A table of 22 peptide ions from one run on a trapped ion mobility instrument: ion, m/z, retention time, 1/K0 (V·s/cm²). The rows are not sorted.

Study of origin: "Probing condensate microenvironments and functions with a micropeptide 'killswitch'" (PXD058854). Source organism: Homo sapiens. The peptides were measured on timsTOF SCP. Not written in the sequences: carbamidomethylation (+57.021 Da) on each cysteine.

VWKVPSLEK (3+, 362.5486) RT 31.3 min; 1/K0 = 0.671
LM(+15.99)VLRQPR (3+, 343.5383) RT 18.0 min; 1/K0 = 0.708
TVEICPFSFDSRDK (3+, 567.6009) RT 38.6 min; 1/K0 = 0.829
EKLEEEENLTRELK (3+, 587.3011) RT 26.0 min; 1/K0 = 0.855
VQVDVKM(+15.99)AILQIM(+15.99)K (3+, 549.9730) RT 34.2 min; 1/K0 = 0.857
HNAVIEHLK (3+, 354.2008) RT 14.2 min; 1/K0 = 0.680
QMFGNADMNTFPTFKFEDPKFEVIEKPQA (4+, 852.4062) RT 51.3 min; 1/K0 = 1.048
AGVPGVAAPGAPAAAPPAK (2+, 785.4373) RT 27.7 min; 1/K0 = 1.156
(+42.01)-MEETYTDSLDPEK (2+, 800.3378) RT 37.1 min; 1/K0 = 1.048
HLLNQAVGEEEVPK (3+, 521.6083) RT 25.4 min; 1/K0 = 0.839
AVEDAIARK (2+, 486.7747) RT 13.6 min; 1/K0 = 0.849
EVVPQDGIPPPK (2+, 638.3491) RT 25.2 min; 1/K0 = 0.916
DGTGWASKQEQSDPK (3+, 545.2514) RT 13.8 min; 1/K0 = 0.798
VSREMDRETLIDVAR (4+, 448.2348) RT 27.1 min; 1/K0 = 0.772
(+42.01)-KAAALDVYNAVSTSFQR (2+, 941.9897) RT 41.9 min; 1/K0 = 1.137
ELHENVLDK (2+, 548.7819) RT 17.3 min; 1/K0 = 0.875
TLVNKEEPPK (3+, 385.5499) RT 13.0 min; 1/K0 = 0.718
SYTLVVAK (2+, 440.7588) RT 25.7 min; 1/K0 = 0.796
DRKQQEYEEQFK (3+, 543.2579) RT 14.7 min; 1/K0 = 0.824
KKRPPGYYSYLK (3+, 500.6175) RT 16.9 min; 1/K0 = 0.870
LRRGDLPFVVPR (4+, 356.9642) RT 33.0 min; 1/K0 = 0.723
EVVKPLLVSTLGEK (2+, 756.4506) RT 37.5 min; 1/K0 = 1.033